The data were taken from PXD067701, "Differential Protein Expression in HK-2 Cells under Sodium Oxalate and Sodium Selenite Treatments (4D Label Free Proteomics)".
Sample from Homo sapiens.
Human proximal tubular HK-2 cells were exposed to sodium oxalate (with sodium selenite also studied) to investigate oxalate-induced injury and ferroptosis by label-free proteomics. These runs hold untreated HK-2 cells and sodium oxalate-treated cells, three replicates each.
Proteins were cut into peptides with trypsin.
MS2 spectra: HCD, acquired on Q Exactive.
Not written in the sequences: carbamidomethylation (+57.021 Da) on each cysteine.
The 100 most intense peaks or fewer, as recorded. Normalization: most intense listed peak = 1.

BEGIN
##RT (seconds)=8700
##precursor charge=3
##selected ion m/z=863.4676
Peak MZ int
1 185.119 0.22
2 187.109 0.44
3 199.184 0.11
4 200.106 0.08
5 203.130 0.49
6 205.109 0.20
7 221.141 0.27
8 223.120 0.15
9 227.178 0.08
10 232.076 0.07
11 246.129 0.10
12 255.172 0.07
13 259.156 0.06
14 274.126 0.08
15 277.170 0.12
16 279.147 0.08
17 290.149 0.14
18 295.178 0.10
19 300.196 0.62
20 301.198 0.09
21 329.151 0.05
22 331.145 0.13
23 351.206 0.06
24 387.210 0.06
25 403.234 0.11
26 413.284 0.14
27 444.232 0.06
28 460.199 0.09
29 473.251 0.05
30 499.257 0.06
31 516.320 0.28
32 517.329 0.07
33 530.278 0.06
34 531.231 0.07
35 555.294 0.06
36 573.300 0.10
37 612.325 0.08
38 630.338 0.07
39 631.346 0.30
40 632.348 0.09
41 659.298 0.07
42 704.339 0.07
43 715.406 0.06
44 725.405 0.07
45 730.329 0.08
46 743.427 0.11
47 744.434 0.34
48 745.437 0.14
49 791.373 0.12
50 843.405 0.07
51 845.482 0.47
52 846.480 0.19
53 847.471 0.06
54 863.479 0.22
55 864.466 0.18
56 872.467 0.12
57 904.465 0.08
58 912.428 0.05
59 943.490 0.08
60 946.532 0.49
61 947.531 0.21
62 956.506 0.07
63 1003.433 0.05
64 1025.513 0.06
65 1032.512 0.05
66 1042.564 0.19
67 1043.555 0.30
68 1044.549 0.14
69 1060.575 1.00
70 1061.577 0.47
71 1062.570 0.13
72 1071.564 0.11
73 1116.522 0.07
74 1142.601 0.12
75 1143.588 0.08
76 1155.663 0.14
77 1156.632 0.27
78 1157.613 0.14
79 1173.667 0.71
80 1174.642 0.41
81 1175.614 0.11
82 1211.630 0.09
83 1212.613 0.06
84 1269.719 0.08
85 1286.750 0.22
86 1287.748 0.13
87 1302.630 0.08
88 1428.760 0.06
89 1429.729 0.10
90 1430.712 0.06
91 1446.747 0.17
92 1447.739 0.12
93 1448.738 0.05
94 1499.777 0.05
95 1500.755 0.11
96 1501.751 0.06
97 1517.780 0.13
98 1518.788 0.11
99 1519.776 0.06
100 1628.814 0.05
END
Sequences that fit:
1) SVLLCGIEAQACILNTTLDLLDR [99%]
Precursor mass error: +17.8 ppm | Cleavages seen: 19 of 22 | Source protein: Isochorismatase domain-containing protein 2 (ISOC2, Q96AB3) | Protein positions: 103-125 | Order not fixed by the main ion series: S1-V2, C5-G6, D22-R23
Fragment ions: 1060.575 = y9 | 1173.667 = y10 | 300.196 = b3 | 946.532 = y8 | 1061.577 = y9 iso1 | 845.482 = y7 | 187.109 = b2 | 744.434 = y6 | 631.346 = y5 | 1043.555 = y9-NH3 | 516.320 = y4 | 1156.632 = y10-NH3 | 1286.750 = y11 | 947.531 = y8 iso1 | 846.480 = y7 iso1 | 1042.564 = y9-H2O | 413.284 = b4 | 1044.549 = y9-NH3 iso1 | 290.149 = y2 | 745.437 = y6 iso1 | 1155.663 = y10-H2O | 331.145 = int LCG | 1287.748 = y11 iso1 | 1142.601 = b11 | 872.467 = b8 | 403.234 = y3 | 743.427 = b7 | 1071.564 = b10 | 199.184 = int LL-CO | 246.129 = int LC-CO | 301.198 = b3 iso1 | 632.348 = y5 iso1 | 943.490 = b9 | 274.126 = int LC | 612.325 = b6-H2O | 1302.630 = b12 | 1269.719 = y11-NH3 | 200.106 = int AQ | 227.178 = int LL | 630.338 = b6 | 232.076 = int AC | 725.405 = b7-H2O | 517.329 = y4 iso1 | 387.210 = int LLC | 444.232 = int LLCG | 1428.760 = y12-H2O | 555.294 = b5-H2O | 329.151 = int EAQ